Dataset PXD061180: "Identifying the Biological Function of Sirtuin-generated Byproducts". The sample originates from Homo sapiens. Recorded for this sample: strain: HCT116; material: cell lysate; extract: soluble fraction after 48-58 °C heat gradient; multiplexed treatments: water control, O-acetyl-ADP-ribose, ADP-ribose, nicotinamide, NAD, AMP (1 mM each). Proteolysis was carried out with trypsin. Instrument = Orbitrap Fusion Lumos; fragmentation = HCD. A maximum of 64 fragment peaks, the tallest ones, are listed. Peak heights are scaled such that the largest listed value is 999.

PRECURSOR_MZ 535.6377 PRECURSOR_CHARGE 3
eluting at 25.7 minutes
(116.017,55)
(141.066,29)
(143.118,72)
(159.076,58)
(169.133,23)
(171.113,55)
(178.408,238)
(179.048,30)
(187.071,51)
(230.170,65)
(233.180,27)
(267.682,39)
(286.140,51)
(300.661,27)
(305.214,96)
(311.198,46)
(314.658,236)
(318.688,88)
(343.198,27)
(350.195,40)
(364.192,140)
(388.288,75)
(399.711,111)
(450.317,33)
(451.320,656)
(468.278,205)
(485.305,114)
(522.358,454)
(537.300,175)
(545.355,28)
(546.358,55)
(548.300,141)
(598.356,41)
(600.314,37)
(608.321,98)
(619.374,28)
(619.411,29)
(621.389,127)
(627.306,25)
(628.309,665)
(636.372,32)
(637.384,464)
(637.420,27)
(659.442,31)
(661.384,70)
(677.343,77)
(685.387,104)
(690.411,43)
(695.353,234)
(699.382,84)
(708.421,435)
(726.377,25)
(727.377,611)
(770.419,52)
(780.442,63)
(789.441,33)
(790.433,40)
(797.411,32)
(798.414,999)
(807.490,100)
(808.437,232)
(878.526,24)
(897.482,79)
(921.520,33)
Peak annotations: y1 +K[TMTpro] at 451.320, y2 +A at 522.358, y3 +D at 637.384, y4 +A at 708.421, y5 +V at 807.490, y6 +A at 878.526, b1 +[TMTpro]-Y at 468.278, b2 +C[Carbamidomethyl] at 628.309, b3 +V at 727.377, b4 +A at 798.414, b5 +V at 897.482, y3-H2O at 619.374, y4-H2O at 690.411, a2 at 600.314, a3 at 699.382, a4 at 770.419, int(VA-CO) at 143.118, int(AD-CO) at 159.076, int(VA) at 171.113, int(AD) at 187.071, int(VAD) at 286.140, tag ion at 305.214
Leading candidate: [TMTpro]-YC[Carbamidomethyl]VAVADAK[TMTpro]
Chance of being right: 99%
Chemical formula: C59[13C]14H119N13[15N]4O20S
Theoretical neutral mass: 1603.8889 Da
Mass error: +1.5 ppm
Share of listed intensity explained: 62%
Cleavages seen: 8 of 8
Source protein: Protein SGT1 homolog (SUGT1, Q9Y2Z0)
Position in protein: 61-69
Neutral mass: 1603.891 Da